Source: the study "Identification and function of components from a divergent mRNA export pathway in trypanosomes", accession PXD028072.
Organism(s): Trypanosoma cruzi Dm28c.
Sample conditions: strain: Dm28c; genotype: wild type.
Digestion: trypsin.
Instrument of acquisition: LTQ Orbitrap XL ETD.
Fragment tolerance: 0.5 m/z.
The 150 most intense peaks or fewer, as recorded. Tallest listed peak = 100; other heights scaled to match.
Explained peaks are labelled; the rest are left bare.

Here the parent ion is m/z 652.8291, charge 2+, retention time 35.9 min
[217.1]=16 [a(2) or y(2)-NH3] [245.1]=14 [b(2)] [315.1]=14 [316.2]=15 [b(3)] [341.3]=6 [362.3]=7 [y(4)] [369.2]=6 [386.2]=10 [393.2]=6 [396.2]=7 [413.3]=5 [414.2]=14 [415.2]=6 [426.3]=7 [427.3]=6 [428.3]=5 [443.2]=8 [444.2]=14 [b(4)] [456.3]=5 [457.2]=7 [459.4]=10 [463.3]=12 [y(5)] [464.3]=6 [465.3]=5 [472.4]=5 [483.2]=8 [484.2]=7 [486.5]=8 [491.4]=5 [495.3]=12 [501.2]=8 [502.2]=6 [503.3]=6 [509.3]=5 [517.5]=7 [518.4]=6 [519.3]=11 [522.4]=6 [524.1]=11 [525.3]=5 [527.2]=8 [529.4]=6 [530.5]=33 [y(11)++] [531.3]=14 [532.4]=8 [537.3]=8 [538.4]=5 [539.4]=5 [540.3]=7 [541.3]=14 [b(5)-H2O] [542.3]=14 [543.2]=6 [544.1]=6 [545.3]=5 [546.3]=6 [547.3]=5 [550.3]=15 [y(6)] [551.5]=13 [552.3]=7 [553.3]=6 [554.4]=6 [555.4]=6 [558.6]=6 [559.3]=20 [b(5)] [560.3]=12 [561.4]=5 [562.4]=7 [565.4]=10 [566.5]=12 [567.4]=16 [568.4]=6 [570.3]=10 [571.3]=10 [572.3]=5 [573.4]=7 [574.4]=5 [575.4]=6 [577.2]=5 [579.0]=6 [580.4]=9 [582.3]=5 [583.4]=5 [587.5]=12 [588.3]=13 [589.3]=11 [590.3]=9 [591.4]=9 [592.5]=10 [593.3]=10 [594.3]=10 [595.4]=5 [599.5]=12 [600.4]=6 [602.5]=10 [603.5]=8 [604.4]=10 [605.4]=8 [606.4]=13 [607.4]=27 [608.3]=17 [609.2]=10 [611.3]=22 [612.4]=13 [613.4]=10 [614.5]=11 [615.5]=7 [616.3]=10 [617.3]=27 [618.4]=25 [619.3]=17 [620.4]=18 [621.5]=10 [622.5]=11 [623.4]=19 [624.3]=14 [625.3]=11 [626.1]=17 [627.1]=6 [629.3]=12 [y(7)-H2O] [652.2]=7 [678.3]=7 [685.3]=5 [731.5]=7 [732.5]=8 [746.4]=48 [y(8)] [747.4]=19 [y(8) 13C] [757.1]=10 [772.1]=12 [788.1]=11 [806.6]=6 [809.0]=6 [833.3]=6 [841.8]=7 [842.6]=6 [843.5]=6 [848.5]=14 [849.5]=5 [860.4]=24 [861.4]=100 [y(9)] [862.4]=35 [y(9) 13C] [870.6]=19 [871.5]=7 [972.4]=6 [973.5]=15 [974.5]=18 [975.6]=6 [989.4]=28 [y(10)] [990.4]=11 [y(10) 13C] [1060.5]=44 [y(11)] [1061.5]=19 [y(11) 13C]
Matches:
#1 MLAQDVPSTGASK, near certain, 98%
Chemical formula: C54H93N15O20S
Calculated mass: 1303.6442 Da
Precursor mass error: -0.4 ppm
Explained intensity: 28%
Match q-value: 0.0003
From protein: Nucleoside diphosphate kinase (TCDM_06919, V5DBS4)
Position in protein: 193-205
Stretches of unproven order: M1-L2, V6-P7, G10-K13